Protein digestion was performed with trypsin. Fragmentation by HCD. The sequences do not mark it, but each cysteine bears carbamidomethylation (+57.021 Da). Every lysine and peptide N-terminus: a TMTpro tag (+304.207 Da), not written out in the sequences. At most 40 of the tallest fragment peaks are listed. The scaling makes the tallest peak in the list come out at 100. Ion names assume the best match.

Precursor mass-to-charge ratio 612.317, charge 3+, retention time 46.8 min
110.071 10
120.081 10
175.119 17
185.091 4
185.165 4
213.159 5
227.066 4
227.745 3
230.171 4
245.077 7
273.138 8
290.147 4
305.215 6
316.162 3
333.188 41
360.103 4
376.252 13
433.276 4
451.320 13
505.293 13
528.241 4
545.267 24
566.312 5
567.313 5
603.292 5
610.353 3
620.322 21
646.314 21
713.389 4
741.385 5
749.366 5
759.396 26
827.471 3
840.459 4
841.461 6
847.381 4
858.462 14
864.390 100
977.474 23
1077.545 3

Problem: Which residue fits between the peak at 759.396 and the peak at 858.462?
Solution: The observed gap, 99.066, agrees with the residue mass of valine (V), 99.068.

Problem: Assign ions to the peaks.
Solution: 175.119 (y1), 185.165 (int. IV-CO), 213.159 (int. IV), 227.066 (int. ED-H2O), 245.077 (int. ED), 273.138 (y5^2+), 305.215 (intact tag), 316.162 (y3-NH3), 333.188 (y3), 360.103 (int. DED), 376.252 (b1), 505.293 (b2), 528.241 (y5-NH3), 545.267 (y5), 620.322 (b3), 646.314 (y6), 741.385 (y7-H2O), 749.366 (b4), 759.396 (y7), 840.459 (y8-H2O), 858.462 (y8), 864.390 (b5), 977.474 (b6)

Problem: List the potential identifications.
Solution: AEDEDIVLTPDGTR (high)

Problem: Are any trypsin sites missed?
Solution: None.

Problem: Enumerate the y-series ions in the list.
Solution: y1, y3, y5, y6, y7 and y8.

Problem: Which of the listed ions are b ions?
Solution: b1, b2, b3, b4, b5 and b6.

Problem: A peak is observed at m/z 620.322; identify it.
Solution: It is b3 at m/z 620.322: the first 3 residues (AED), charge 1+.